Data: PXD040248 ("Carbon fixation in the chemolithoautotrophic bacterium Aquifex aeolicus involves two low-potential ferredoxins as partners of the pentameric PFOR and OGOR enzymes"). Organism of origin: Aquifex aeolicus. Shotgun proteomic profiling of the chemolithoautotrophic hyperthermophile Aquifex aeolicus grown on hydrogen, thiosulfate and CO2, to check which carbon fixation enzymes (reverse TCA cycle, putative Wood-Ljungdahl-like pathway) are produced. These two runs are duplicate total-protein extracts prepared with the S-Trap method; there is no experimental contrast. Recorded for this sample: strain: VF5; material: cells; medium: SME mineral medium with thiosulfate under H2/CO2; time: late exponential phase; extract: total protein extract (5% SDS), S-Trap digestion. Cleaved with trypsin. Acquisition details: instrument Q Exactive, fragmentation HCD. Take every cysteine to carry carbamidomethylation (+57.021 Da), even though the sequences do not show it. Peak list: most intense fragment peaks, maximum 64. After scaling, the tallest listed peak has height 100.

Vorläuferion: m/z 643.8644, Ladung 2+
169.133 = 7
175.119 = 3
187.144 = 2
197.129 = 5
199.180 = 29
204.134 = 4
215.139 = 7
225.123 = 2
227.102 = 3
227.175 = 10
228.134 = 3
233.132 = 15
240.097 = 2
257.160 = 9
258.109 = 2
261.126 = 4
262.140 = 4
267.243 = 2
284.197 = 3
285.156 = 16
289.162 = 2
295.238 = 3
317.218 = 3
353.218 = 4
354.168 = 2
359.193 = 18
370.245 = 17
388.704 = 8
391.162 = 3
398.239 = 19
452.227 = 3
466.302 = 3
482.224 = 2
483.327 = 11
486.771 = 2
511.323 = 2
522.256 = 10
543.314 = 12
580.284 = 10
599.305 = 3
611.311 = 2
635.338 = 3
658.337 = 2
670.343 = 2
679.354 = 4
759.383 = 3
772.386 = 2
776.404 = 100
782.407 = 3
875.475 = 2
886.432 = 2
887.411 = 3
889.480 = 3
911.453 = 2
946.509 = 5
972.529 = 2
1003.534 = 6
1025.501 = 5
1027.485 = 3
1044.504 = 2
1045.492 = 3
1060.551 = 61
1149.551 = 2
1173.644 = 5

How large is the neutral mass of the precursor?
That works out to 1285.714 Da: (m/z − 1.00728) × 2.

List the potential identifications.
ILGGGLPVGAYGGR - 0.99

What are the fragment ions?
776.404,y8
1060.551,y12
199.180,a2
398.239,b5
370.245,a5
285.156,LGGG internal
483.327,a6
580.284,y6
227.175,b2
388.704,y8^2
169.133,PV-28 internal
1003.534,y11
1173.644,y13
197.129,PV internal
946.509,y10
679.354,y7
889.480,y9
284.197,b3
228.134,LGG internal
452.227,y4
759.383,y8-17
175.119,y1
289.162,y3
511.323,b6

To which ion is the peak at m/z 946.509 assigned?
The peak at m/z 946.509 is y10: the last 10 residues (GLPVGAYGGR), charge 1+.

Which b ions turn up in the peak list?
b2, b3, b5 and b6.

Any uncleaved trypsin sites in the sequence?
Missed cleavages: none.